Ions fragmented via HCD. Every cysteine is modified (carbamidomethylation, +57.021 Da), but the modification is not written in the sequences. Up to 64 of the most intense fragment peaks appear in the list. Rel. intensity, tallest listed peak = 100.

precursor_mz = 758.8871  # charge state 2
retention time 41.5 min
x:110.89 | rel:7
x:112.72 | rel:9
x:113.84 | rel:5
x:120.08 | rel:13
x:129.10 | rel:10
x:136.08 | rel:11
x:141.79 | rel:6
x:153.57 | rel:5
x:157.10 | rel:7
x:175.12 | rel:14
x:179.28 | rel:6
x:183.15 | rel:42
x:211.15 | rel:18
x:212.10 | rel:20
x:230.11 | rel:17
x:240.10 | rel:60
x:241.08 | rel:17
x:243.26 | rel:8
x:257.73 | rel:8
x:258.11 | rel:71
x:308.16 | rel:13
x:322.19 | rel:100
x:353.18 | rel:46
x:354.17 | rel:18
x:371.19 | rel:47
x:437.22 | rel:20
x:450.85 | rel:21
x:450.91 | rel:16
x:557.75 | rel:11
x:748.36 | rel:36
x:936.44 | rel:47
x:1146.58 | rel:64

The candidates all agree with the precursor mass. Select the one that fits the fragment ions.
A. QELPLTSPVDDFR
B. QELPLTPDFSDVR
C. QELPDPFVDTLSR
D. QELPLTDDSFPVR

Answer: A

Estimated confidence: high, 99%
Ion assignments: y1 175.12, y2 322.19, y3 437.22, y6 748.36, y8 936.44, y10 1146.58, b2 258.11, b3 371.19, b2-18 240.10, b2-17 241.08, b3-18 353.18, b3-17 354.17, a2 230.11, internal LP-28 183.15, internal LP 211.15, Imm-F 120.08